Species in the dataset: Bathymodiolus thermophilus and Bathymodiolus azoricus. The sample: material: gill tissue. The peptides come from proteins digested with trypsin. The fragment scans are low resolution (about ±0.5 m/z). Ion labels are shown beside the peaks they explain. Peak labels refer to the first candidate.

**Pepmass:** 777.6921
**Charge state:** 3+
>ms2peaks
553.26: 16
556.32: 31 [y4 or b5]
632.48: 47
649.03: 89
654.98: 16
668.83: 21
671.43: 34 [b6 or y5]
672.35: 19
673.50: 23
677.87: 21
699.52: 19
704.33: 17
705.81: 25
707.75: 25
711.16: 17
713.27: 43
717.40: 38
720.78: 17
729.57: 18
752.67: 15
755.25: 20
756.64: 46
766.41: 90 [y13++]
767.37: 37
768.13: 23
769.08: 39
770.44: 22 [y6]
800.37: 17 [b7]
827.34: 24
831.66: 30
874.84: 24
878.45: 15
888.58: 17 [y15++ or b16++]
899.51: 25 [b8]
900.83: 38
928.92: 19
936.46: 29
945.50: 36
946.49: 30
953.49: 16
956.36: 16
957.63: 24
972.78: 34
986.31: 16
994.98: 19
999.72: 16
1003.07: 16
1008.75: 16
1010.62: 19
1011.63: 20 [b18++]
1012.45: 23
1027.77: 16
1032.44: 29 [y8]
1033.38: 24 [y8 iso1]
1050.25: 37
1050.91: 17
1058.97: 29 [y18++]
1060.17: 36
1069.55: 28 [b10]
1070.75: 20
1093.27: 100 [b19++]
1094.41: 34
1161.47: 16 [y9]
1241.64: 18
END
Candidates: {"LTEVLDEVGLTEDM(ox)VDDMYK": 0.80, "LTEVLDEVGLTEDMVDDM(ox)YK": 0.20}
Too few site-determining ions to place the modification firmly.
Observed mass: 2330.054 Da